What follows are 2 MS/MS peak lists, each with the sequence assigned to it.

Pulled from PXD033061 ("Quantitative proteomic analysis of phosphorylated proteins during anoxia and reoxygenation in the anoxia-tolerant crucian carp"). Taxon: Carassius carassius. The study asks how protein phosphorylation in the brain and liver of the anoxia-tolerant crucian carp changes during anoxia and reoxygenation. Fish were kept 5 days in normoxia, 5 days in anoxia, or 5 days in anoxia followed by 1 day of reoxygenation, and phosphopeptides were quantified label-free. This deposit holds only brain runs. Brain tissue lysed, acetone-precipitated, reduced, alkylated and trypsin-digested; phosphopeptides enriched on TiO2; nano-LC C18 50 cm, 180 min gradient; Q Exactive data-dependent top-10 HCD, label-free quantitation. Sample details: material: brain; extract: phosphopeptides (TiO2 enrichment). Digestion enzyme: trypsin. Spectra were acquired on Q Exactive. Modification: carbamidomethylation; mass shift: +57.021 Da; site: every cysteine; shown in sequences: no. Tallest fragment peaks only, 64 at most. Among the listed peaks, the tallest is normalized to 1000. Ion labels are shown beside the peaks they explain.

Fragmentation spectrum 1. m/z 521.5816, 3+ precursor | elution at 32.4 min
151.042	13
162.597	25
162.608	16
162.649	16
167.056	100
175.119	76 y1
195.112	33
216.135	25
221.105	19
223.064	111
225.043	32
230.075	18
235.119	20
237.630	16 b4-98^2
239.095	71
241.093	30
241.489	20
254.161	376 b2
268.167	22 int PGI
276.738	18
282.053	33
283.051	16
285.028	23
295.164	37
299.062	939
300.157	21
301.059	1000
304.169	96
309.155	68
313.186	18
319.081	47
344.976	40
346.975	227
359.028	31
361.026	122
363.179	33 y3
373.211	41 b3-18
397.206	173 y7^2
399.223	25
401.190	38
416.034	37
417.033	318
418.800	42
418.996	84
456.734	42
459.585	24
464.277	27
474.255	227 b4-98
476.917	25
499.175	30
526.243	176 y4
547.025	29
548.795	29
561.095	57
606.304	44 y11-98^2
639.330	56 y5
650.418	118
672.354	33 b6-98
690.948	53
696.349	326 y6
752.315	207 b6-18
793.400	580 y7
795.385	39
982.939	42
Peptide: RPHT[Phospho]PTPGIYMGR
Estimated confidence: 85%
Close rivals: RPHTPT[Phospho]PGIYMGR (10%)
Formula: C65H104N21O20PS | Precursor mass error: +0.3 ppm

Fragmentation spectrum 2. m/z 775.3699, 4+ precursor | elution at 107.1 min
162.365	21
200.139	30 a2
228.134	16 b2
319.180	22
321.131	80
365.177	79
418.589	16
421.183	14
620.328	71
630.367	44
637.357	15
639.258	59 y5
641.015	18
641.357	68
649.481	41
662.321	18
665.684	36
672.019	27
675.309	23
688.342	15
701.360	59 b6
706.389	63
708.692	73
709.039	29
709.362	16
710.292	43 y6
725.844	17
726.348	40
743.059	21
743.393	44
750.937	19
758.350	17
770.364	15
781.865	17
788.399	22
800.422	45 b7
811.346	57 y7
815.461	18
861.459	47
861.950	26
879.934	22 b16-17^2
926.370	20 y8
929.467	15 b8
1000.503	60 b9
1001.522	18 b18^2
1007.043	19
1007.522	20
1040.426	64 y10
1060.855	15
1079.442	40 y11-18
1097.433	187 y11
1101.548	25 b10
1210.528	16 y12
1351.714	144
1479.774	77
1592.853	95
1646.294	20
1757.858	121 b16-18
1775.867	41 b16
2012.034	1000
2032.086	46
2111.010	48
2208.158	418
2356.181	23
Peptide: NLMDKVVEATKN[Deamidated]GCITIIGGGDTATCCAK
Estimated confidence: 90%
Close rivals: none in contention
Formula: C126H216N36O46S4 | Precursor mass error: -1.5 ppm